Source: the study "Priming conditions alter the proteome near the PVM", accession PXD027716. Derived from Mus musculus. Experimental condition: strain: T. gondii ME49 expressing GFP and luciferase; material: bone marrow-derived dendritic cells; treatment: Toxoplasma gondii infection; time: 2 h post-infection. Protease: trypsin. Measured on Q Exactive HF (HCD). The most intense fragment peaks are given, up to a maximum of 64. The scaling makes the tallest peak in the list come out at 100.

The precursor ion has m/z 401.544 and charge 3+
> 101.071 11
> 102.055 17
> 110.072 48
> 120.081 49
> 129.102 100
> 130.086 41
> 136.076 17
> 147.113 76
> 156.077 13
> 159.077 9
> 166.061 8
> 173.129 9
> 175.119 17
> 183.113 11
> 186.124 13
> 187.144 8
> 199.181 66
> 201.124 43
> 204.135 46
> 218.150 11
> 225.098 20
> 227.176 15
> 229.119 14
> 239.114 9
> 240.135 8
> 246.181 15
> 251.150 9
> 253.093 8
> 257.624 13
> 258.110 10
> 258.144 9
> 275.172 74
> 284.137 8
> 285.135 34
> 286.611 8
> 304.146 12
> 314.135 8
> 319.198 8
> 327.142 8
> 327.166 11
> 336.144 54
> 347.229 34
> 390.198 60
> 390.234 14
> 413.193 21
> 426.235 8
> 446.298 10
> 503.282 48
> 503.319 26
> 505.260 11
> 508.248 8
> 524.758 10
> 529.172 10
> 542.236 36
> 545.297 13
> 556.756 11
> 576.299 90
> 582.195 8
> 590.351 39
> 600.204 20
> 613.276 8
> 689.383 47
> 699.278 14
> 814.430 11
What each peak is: 147.113 -> y1; 246.181 -> y2; 347.229 -> y3; 446.298 -> y4; 503.319 -> y5; 590.351 -> y6; 285.135 -> b2; 413.193 -> b3; 542.236 -> b4; 613.276 -> b5; 129.102 -> y1-H2O; 130.086 -> y1-NH3; 240.135 -> int GVT-H2O; 258.144 -> int GVT; 101.071 -> Q immonium; 102.055 -> E immonium; 110.072 -> H immonium; 120.081 -> F immonium
Leading candidate: FHQEASGVTVK - near certain, 99%
Modified residues: none; Chemical formula: C53H83N15O17; Intensity explained: 38%; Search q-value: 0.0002